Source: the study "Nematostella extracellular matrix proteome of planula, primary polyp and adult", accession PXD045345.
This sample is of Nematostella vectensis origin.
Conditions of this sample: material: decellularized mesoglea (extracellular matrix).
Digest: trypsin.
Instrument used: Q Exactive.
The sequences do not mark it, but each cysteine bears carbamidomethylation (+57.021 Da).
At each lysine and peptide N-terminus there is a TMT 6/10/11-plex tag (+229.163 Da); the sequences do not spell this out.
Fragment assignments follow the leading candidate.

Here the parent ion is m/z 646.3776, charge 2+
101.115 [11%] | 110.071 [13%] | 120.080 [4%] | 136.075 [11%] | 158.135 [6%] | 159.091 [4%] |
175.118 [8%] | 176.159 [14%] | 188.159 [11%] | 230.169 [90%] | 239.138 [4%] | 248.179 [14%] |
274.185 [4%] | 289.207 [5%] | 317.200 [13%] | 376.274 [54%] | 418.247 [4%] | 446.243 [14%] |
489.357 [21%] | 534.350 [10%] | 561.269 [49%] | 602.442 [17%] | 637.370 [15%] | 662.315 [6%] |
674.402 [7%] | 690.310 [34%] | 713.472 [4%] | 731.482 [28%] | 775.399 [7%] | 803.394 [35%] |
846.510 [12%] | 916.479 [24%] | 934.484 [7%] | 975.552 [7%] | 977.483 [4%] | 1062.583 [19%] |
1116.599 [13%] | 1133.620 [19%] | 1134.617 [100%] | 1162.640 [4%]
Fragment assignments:
376.274 y1 +K
489.357 y2 +L
602.442 y3 +L
731.482 y4 +E
846.510 y5 +D
975.552 y6 +E
317.200 b1 +S
446.243 b2 +E
561.269 b3 +D
690.310 b4 +E
803.394 b5 +L
916.479 b6 +L
713.472 y4-H2O
289.207 a1
418.247 a2
662.315 a4
775.399 a5
637.370 prec-H2O++
230.169 tag ion
Peptide call: SEDELLK
Certainty: 99%
PTMs: only the fixed ones
Calculated monoisotopic mass: 1290.7437 Da
Mass error: -2.3 ppm
Intensity explained: 60%
Bond coverage: 6 of 6